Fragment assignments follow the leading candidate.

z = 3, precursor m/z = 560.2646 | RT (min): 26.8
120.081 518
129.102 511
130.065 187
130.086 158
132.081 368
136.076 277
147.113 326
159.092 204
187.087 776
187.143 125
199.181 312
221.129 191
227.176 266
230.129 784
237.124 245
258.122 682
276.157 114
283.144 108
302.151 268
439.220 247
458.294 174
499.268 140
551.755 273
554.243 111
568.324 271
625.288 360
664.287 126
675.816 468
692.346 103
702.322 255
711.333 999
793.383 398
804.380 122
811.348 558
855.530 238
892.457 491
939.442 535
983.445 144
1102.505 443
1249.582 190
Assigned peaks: y1 147.113, y2 276.157, y3 439.220, y4 554.243, y6 811.348, y7 939.442, y8 1102.505, y8++ 551.755, y9 1249.582, y9++ 625.288, y10++ 675.816, y11++ 711.333, y12++ 804.380, b2 258.122, b11++ 702.322, y1-H2O 129.102, y1-NH3 130.086, y5-H2O 664.287, a2 230.129, F immonium 120.081, Y immonium 136.076, W immonium 159.092
Proposed peptide: AWATFYKEQDYEK - 99%
Molecular formula: C79H107N17O24
Calculated monoisotopic mass: 1677.7675 Da
Mass error: +2.7 ppm
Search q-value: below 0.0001
Protein: Redoxin domain protein (Celly_2267, F0RG96)
Protein positions: 248-260
Species: Cellulophaga lytica
Neutral mass: 1677.772 Da

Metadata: Species listed for the study: Cellulophaga lytica and Pseudosulfitobacter pseudonitzschiae. Conditions of this sample: material: cells from agar colonies; medium: RMAR agar (1.2% agar). For digestion, trypsin was used. Mass spectrometer Orbitrap Exploris 480, fragmentation HCD.